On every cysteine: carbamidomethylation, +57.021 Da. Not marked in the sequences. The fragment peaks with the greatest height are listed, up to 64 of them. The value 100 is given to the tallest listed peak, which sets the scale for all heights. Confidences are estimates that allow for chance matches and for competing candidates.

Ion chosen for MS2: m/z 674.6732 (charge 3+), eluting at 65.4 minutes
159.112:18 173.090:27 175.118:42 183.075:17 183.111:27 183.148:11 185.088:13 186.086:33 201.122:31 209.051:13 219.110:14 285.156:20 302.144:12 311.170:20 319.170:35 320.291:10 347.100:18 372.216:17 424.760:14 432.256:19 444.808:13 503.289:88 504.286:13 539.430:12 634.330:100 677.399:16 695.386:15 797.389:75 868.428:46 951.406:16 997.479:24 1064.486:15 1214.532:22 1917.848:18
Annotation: y1 +R 175.118; y3 +GS 319.170; y4 +L 432.256; y5 +A 503.289; y6 +M 634.330; y7 +Y 797.389; y8 +A 868.428; y9 +E 997.479; y11 +GC 1214.532; y3-NH3 302.144; b2-H2O 183.075; b7-H2O 677.399; a2 173.090; int GCE 347.100
Interpretation: EAGVKPIIGCEAYMALGSR
Est. probability: 0.99
Competing matches: none
Modified residues: only the fixed ones | Mass error: -4.8 ppm | Share of listed intensity explained: 61% | Cleavages seen: 9 of 18 | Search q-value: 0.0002 | Protein's organism: Nitrospira moscoviensis | Neutral mass: 2020.998 Da | Stretches of unproven order: E1-I8, G9-C10, G17-S18

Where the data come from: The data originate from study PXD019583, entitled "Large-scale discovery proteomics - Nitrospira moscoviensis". The sample analysed here came from Nitrospira moscoviensis. Conditions of this sample: run type: fraction series; strain: M-1; genome: NZ_CP011801.1; material: cells; medium: NOB mineral salts medium with nitrite; setting: membrane bioreactor, steady state; extract: soluble protein fraction, high pH reversed-phase fractionated; fraction: high pH fraction 5. Proteins were cut into peptides with trypsin. MS used: Q Exactive.